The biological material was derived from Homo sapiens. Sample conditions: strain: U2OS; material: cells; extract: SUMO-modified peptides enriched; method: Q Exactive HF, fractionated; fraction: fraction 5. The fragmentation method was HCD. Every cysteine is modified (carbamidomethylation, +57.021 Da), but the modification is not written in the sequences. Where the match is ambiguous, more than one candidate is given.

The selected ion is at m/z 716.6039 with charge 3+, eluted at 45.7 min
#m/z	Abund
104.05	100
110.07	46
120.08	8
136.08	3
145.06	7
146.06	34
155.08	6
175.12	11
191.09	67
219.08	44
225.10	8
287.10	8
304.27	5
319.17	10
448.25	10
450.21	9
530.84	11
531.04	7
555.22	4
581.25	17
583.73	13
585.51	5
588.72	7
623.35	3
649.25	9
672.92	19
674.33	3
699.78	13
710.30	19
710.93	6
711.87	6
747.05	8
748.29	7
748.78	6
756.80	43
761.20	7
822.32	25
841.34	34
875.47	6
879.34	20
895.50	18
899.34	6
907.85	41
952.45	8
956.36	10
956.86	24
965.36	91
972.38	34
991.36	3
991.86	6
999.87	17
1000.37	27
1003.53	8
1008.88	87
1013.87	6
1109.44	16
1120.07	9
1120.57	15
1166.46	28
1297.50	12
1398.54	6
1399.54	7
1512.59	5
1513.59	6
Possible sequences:
  MSN(deam)GNMNTMGHMMEMMGSR - near certain
Modified residues: deamidation on N3
Matched intensity: 82%
Cleavages seen: 17 of 18
Taxon: Homo sapiens
Precursor neutral mass: 2146.790 Da
Peak labels: 175.12 y1 +R | 319.17 y3 +GS | 450.21 y4 +M | 581.25 y5 +M | 710.30 y6 +E | 841.34 y7 +M | 972.38 y8 +M | 1109.44 y9 +H | 555.22 y9(2+) | 1166.46 y10 +G | 583.73 y10(2+) | 1297.50 y11 +M | 649.25 y11(2+) | 1398.54 y12 +T | 699.78 y12(2+) | 1512.59 y13 +N | 756.80 y13(2+) | 822.32 y14(2+) +M | 879.34 y15(2+) +N | 907.85 y16(2+) +G | 965.36 y17(2+) +N(deam) | 1008.88 y18(2+) +S | 672.92 y18(3+) | 219.08 b2 +MS | 588.72 b11(2+) | 748.29 y13-NH3(2+) | 899.34 y16-NH3(2+) | 956.36 y17-H2O(2+) | 956.86 y17-NH3(2+) | 999.87 y18-H2O(2+) | 1000.37 y18-NH3(2+) | 191.09 a2 | 710.93 precursor-NH3(3+) | 145.06 GS internal | 287.10 N(deam)GN internal | 104.05 M immonium | 110.07 H immonium | 1399.54 y12 iso1 | 1513.59 y13 iso1